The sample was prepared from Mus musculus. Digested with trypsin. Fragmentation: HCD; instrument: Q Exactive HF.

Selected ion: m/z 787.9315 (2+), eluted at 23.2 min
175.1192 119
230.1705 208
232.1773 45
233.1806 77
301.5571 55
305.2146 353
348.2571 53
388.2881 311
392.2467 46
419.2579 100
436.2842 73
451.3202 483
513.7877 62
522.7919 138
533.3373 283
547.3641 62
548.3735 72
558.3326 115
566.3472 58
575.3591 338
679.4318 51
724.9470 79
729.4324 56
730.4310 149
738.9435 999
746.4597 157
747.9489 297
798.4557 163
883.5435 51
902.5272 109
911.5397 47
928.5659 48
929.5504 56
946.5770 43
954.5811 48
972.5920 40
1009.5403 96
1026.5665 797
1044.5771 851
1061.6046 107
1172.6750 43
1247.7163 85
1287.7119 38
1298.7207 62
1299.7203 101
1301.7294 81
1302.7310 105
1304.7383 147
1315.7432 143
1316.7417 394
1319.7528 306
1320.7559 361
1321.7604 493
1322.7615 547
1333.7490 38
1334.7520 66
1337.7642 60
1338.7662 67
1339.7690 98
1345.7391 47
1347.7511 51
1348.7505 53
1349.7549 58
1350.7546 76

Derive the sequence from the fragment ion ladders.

The 2+ precursor at m/z 787.9315 corresponds to a neutral mass of 1573.848 Da.

y ladder, starting at 19.018 for water plus a proton, read from the C-terminus:
y1 451.3202: +432.3024 = K(+304.21)
y2 566.3472: +115.0270 = D
y3 679.4318: +113.0846 = L/I
Gap from the last y ion to MH+: 895.42 = a gap of unknown composition

b series from the N-terminal end, starting value H+ (1.007):
b1 419.2579: +418.2506 = N with the terminal +304.21
b2 575.3591: +156.1012 = R
b4 729.4324: +154.0733 = a gap that may be G + P (this step gives no order)

Joining the ladders at b 729.4324 and y 679.4318: 167.00 = S(+79.97)

Putting the steps together: [TMTpro]-NR[154.0733]S[Phospho]LDK[TMTpro]. This is not a full sequence. Mass does not tell L from I, so L stands for either.

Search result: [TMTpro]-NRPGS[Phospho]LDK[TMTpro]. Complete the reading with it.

154.0733 = PG (calculated 154.074)
Its calculated mass is 1573.847 Da, and the precursor gives 1573.848.

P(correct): 99%
Fragment matches: {"305.21": "cleaved tag", "419.26": "b1", "451.32": "y1", "513.79": "b7-H3PO4++", "547.36": "a2", "558.33": "b2-NH3", "566.35": "y2", "575.36": "b2", "679.43": "y3", "729.43": "b4", "738.94": "precursor-H3PO4++", "798.46": "b5-H3PO4", "902.53": "y6-H3PO4", "911.54": "b6-H3PO4", "1026.57": "b7-H3PO4"}